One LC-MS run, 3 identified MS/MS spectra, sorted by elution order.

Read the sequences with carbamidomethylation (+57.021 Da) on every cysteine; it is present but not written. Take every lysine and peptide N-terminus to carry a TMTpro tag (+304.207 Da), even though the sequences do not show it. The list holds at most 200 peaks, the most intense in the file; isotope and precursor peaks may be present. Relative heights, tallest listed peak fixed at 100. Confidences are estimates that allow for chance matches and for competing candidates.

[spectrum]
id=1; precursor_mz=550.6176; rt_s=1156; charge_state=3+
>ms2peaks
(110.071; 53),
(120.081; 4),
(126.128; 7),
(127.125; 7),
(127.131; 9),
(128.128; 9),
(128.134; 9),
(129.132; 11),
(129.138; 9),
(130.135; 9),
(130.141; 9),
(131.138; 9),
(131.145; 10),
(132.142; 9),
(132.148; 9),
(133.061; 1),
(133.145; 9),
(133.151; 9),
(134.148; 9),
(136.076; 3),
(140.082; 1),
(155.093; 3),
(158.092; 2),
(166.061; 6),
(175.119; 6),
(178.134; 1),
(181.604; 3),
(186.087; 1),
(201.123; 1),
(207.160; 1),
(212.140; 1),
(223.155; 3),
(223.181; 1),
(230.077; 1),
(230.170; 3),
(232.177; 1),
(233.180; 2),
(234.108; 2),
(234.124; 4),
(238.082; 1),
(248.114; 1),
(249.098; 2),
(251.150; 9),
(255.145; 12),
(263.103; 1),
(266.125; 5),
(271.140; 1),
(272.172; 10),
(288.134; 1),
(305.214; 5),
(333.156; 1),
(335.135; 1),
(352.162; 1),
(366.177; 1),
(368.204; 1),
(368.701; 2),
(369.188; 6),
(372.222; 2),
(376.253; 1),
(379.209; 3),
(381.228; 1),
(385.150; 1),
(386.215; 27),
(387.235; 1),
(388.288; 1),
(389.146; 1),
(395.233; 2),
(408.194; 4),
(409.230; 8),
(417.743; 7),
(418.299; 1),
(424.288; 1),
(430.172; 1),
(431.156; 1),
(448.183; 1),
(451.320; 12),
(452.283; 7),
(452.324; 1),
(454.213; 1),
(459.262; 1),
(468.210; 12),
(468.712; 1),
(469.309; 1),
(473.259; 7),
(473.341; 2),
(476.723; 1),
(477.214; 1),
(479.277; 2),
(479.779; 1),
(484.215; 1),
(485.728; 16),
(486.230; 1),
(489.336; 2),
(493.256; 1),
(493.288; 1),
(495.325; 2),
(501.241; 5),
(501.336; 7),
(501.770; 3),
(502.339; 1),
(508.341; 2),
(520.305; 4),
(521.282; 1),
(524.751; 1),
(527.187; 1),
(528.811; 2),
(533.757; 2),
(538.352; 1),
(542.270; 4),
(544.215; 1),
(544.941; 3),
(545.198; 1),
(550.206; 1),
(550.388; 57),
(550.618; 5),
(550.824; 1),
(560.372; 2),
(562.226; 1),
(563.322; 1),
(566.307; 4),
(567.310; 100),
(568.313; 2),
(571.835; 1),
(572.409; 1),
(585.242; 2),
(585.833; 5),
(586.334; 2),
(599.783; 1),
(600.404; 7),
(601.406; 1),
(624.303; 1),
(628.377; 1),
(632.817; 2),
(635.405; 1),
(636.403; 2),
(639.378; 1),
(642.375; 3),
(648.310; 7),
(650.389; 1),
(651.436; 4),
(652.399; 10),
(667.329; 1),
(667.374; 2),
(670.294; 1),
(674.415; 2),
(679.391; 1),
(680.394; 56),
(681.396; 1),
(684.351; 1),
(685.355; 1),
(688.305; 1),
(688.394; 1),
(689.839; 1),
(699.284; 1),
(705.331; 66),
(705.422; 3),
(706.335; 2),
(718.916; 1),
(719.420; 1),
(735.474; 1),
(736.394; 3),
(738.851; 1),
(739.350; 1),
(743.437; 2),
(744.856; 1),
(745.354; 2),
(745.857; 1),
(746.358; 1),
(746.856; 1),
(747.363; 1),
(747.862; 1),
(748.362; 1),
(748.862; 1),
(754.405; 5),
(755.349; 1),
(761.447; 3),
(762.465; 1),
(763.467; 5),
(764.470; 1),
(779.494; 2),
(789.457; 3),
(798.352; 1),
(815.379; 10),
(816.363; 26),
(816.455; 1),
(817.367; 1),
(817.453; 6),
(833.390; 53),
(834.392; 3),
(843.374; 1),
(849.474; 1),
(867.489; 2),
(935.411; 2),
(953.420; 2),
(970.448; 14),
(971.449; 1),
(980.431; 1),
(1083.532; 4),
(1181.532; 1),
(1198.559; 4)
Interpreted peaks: y1 +R at 175.119, y2 +P at 272.172, y3 +N at 386.215, y4 +D at 501.241, y5 +F at 648.310, y6 +G at 705.331, y7 +Q at 833.390, y8 +H at 970.448, y8++ at 485.728, y9 +I at 1083.532, y9++ at 542.270, y10 +D at 1198.559, y10++ at 599.783, b1 +F at 452.283, b2 +D at 567.310, b3 +I at 680.394, b4 +H at 817.453, b4++ at 409.230, b5++ +Q at 473.259, b6++ +G at 501.770, b8++ +FD at 632.817, b9++ +N at 689.839, y1-NH3 at 158.092, y2-NH3 at 255.145, y3-H2O at 368.204, y3-NH3 at 369.188, y4-NH3 at 484.215, y6-NH3 at 688.305, y7-H2O at 815.379, y7-NH3 at 816.363, y7-H2O++ at 408.194, y8-NH3 at 953.420, y8-H2O++ at 476.723, y8-NH3++ at 477.214, y9-NH3++ at 533.757, y10-NH3 at 1181.532, b6-NH3++ at 493.256, b8-NH3++ at 624.303, a1 at 424.288, a3 at 652.399, a4 at 789.457, prec-NH3+++ at 544.941, prec+++ at 550.618, internal-QG at 186.087, internal-IH-CO at 223.155, internal-DN at 230.077, internal-IH at 251.150, internal-FD at 263.103, internal-HQ at 266.125, internal-QGF at 333.156, internal-DIH at 366.177, internal-IHQ at 379.209, internal-QGFD at 448.183, immonium H at 110.071, immonium F at 120.081, cleaved tag at 305.214, reporter at 126.128, reporter at 127.125, reporter at 127.131, reporter at 128.128, reporter at 128.134, reporter at 129.132, reporter at 129.138, reporter at 130.135, reporter at 130.141, reporter at 131.138, reporter at 131.145, reporter at 132.142, reporter at 132.148, reporter at 133.145, reporter at 133.151, reporter at 134.148, y8++ isotope at 486.230, b2 isotope at 568.313, b3 isotope at 681.396, y6 isotope at 706.335, y7-NH3 isotope at 817.367, y7 isotope at 834.392, y8 isotope at 971.449
Ranked matches:
  FDIHQGFDNPR (near certain)
Calculated mass: 1648.8282 Da
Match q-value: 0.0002
Specificity: one end was not made by the enzyme

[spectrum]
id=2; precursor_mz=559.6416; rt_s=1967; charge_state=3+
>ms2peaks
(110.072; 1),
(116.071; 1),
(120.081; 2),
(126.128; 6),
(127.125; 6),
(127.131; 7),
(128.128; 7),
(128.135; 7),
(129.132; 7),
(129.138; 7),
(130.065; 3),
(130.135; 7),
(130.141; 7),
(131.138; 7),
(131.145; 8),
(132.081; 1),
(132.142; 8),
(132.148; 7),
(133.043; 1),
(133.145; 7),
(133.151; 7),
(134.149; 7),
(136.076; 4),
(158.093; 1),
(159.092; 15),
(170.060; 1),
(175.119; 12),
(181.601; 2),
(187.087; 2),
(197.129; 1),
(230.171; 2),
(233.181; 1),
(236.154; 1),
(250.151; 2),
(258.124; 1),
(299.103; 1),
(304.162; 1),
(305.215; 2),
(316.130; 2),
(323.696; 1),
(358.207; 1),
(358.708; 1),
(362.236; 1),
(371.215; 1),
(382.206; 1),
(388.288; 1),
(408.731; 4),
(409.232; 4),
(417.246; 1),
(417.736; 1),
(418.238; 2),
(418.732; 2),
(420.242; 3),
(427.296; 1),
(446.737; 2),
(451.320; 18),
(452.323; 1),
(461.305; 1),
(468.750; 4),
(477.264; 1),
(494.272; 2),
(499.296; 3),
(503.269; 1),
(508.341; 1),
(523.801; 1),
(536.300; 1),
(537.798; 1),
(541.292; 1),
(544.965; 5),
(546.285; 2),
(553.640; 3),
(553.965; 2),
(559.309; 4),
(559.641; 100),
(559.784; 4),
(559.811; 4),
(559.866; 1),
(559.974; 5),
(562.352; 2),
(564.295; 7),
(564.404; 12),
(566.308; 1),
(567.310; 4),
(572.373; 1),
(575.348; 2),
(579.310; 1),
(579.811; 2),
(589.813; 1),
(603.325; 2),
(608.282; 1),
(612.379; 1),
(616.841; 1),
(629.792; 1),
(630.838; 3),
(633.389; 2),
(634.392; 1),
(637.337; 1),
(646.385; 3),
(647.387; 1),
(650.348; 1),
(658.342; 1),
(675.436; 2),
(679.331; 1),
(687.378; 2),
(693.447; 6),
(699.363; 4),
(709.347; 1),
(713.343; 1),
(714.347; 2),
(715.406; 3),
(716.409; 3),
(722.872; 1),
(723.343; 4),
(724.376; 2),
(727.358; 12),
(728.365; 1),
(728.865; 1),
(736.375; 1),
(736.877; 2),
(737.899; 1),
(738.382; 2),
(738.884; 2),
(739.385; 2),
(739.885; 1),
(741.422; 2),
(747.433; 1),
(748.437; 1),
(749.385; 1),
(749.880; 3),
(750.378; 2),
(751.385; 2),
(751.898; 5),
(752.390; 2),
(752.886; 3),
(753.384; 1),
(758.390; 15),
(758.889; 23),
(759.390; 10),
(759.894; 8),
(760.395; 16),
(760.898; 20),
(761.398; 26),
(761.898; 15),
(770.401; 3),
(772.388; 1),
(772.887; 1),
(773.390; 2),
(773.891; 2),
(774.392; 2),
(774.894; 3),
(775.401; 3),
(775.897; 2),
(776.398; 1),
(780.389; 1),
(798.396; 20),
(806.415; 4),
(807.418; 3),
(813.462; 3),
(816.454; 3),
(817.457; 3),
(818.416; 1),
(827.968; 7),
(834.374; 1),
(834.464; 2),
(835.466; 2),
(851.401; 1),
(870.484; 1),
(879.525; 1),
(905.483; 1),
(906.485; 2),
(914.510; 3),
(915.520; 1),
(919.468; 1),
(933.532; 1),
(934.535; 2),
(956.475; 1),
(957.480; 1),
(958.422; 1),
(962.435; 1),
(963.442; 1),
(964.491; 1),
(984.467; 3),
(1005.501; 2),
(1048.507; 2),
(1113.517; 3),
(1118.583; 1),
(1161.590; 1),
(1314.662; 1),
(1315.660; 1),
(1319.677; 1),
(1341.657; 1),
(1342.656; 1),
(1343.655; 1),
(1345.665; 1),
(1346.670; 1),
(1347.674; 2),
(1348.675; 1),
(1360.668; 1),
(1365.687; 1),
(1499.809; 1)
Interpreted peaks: y1 +K at 451.320, y2 +I at 564.404, y3 +E at 693.447, y4 +W at 879.525, b1 +D at 420.242, b2 +G at 477.264, b3 +S at 564.295, b4 +Y at 727.358, b5 +A at 798.396, b6 +W at 984.467, b7 +E at 1113.517, y3-H2O at 675.436, y5-NH3 at 933.532, b3-H2O at 546.285, b4-H2O at 709.347, b5-H2O at 780.389, a3 at 536.300, a4 at 699.363, a5 at 770.401, a6 at 956.475, prec-H2O+++ at 553.640, prec-NH3+++ at 553.965, prec+++ at 559.641, immonium Y at 136.076, immonium W at 159.092, cleaved tag at 305.215, reporter at 126.128, reporter at 127.125, reporter at 127.131, reporter at 128.128, reporter at 128.135, reporter at 129.132, reporter at 129.138, reporter at 130.135, reporter at 130.141, reporter at 131.138, reporter at 131.145, reporter at 132.142, reporter at 132.148, reporter at 133.145, reporter at 133.151, reporter at 134.149, y1 isotope at 452.323, b4 isotope at 728.365, a6 isotope at 957.480
Ranked matches:
  DGSYAWEIK (very likely)
Calculated mass: 1675.9067 Da

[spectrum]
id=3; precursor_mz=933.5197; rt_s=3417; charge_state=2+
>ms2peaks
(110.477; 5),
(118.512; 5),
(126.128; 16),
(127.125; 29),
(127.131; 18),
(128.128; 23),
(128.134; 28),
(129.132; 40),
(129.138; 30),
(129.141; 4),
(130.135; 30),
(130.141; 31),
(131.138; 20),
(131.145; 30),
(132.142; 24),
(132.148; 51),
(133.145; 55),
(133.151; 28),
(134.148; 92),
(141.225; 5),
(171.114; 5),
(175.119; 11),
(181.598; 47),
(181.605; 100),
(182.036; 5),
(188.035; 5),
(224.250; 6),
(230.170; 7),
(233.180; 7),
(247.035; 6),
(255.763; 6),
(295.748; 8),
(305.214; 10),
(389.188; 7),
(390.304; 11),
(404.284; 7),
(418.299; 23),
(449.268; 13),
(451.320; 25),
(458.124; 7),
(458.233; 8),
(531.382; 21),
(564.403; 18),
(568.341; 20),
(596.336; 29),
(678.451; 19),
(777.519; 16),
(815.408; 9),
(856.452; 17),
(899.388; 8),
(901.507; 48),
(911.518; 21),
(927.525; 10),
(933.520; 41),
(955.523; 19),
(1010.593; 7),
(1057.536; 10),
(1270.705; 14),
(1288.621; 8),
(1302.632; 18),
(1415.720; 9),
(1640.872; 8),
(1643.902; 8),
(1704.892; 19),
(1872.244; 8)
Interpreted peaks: y1 +K at 451.320, y2 +I at 564.403, y5 +TMD at 911.518, y6 +V at 1010.593, y8 +PY at 1270.705, b2 +GS at 449.268, b3 +F at 596.336, b5 +PY at 856.452, b6 +V at 955.523, b9 +TMD at 1302.632, b10 +I at 1415.720, a3 at 568.341, a6 at 927.525, prec++ at 933.520, cleaved tag at 305.214, reporter at 126.128, reporter at 127.125, reporter at 127.131, reporter at 128.128, reporter at 128.134, reporter at 129.132, reporter at 129.138, reporter at 129.141, reporter at 130.135, reporter at 130.141, reporter at 131.138, reporter at 131.145, reporter at 132.142, reporter at 132.148, reporter at 133.145, reporter at 133.151, reporter at 134.148
Ranked matches:
  GSFPYVTMDIK (near certain)
Calculated mass: 1865.0254 Da
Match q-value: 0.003
Specificity: one end was not made by the enzyme

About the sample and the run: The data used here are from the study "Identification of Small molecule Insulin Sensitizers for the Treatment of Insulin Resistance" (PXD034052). Sample origin: Mus musculus. Sample details: multiplex: pooled TMTpro-16plex channels of mixed experimental conditions. The proteins were cleaved with trypsin. Data were collected with HCD fragmentation on Orbitrap Eclipse.